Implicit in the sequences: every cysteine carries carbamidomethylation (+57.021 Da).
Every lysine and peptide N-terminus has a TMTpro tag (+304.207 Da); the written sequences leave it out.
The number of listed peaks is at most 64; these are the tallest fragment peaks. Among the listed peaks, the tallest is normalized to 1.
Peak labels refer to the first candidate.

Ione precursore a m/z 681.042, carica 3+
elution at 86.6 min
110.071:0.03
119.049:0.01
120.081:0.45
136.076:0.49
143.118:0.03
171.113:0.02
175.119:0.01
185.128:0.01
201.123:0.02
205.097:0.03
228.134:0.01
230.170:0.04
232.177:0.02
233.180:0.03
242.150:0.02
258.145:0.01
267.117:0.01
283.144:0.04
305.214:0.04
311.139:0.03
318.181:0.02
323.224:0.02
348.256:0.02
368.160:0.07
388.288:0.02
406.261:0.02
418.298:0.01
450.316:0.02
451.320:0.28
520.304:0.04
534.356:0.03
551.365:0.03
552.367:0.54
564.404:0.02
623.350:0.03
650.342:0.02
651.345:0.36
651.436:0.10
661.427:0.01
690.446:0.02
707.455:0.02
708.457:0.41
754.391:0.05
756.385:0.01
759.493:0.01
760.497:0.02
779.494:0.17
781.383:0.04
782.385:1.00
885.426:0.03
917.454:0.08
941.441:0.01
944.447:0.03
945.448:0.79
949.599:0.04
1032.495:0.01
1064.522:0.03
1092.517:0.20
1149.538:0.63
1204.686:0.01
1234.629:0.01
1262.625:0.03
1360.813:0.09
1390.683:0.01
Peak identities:
| m/z | ion |
|---|---|
| 451.320 | y1+ |
| 552.367 | y2+ |
| 651.436 | y3+ |
| 708.457 | y4+ |
| 779.494 | y5+ |
| 949.599 | y7+ |
| 406.261 | b1+ |
| 520.304 | b3+ |
| 651.345 | b4+ |
| 782.385 | b5+ |
| 945.448 | b6+ |
| 1092.517 | b7+ |
| 1149.538 | b8+ |
| 1262.625 | b9+ |
| 1390.683 | b11+ |
| 534.356 | y2-H2O+ |
| 690.446 | y4-H2O+ |
| 623.350 | a4+ |
| 754.391 | a5+ |
| 917.454 | a6+ |
| 1064.522 | a7+ |
| 1234.629 | a9+ |
| 143.118 | int GL-CO |
| 171.113 | int GL |
| 185.128 | int LA |
| 201.123 | int VT |
| 205.097 | int FG |
| 228.134 | int AGV |
| 242.150 | int GLA |
| 258.145 | int GVT |
| 283.144 | int YF-CO |
| 311.139 | int YF |
| 318.181 | int FGL |
| 368.160 | int YFG |
| 120.081 | imm. F |
| 136.076 | imm. Y |
| 305.214 | whole tag |
Candidate peptides:
  TGGMMYFGLAGVTK (99%)
Elemental formula: C80[13C]14H151N17[15N]4O24S2 | Cleavages seen: 12 of 13 | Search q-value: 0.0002 | Source protein: Disco-interacting protein 2 homolog B (Dip2b, A0ABK0M0J6) | Order not fixed by the main ion series: none

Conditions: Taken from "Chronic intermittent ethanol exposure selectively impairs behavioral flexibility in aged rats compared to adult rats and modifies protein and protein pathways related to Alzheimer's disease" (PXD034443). Organism(s): Rattus norvegicus. Conditions of this sample: material: hippocampus; time: aged (70 weeks old at start); tmt mix: ethanol gavage and water gavage rats; fraction: 22. The peptides come from proteins digested with trypsin. Instrument = Q Exactive HF.